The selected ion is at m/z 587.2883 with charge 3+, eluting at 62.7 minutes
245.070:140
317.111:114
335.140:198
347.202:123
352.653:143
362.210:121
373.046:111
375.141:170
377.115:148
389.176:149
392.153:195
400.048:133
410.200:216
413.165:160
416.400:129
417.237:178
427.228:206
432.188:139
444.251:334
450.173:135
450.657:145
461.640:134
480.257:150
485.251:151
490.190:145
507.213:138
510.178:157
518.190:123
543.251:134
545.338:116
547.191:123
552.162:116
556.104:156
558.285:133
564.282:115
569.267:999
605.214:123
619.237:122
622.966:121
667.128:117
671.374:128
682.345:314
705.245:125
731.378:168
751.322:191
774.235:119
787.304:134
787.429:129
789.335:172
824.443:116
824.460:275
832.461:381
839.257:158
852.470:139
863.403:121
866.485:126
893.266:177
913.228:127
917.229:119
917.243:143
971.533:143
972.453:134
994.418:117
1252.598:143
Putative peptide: not identified
Observed mass: 1758.843 Da

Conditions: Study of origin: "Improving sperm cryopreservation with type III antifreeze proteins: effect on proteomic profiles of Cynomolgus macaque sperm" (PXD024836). Recorded for this sample: organism: Macaca fascicularis; material: sperm. Peptides were produced with trypsin as the protease. Acquired on timsTOF Pro.